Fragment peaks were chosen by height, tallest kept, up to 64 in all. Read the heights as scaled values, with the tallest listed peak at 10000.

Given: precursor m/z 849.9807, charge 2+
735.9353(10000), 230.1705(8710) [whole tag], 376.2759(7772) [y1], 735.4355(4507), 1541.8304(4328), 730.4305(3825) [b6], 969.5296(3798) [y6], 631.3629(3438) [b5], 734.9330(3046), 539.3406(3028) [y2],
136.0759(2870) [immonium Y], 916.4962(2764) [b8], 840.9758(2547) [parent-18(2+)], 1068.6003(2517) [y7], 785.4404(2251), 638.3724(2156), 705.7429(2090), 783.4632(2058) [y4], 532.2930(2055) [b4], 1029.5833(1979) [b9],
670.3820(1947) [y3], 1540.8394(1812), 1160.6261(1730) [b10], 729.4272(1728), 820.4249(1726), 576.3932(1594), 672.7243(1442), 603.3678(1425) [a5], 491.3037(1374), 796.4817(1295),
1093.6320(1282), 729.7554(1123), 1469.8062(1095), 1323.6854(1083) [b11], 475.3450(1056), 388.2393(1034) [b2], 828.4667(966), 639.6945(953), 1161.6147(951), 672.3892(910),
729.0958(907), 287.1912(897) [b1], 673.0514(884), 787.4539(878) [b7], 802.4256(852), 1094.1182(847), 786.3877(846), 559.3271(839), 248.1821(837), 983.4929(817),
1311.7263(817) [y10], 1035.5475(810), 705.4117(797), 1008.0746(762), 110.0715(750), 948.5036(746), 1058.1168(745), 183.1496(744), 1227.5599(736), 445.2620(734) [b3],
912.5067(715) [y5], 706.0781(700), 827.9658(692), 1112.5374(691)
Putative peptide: (tmt)-GTGSVVGELMYK(tmt) 99%
Modifications: a TMT 6/10/11-plex tag on the N-terminus and a TMT 6/10/11-plex tag on K12
Theoretical neutral mass: 1697.9428 Da
Intensity explained: 48%
Species: Rattus norvegicus
Neutral mass: 1697.947 Da
Order taken from the database: none
Another precursor seems to contribute: (tmt)-SEISSSYEDQC(cam)SYFFDK(tmt), charge 3, m/z 850.73; its peaks: y2 491.3037, b3 559.3271, y3 638.3724, y4 785.4404, b6 820.4249, y5 948.5036, b7 983.4929, b8 1112.5374, b9 1227.5599

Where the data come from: Sample from Rattus norvegicus. Sample details: material: adenohypophysis; multiplexed conditions: negative control and GnRH (gonadorelin) treated. The protease used was trypsin. Instrument: Q Exactive HF (fragmentation by HCD).